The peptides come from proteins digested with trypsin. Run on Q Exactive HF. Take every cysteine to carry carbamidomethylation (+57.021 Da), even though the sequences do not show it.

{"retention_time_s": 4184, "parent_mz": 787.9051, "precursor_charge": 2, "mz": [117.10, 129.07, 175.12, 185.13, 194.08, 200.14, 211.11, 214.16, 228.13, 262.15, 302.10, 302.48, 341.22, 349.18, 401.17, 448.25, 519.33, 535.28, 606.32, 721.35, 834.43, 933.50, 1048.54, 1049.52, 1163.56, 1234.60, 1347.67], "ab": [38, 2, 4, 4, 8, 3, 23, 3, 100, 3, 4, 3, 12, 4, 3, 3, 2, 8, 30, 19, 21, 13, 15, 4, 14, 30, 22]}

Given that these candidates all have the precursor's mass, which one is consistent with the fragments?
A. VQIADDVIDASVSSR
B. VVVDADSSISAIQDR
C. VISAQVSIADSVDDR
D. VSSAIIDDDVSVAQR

VQIADDVIDASVSSR, listed as A. b and y ions with a match: 14 for A, 1 for B, 1 for C and 1 for D.

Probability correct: 99%
What each peak is:
y1+ 175.12
y2+ 262.15
y3+ 349.18
y4+ 448.25
y5+ 535.28
y6+ 606.32
y7+ 721.35
y8+ 834.43
y9+ 933.50
y11+ 1163.56
y12+ 1234.60
y13+ 1347.67
b2+ 228.13
b3+ 341.22
b2-NH3+ 211.11
a2+ 200.14
internal IA 185.13
internal ADD 302.10
internal ADDV 401.17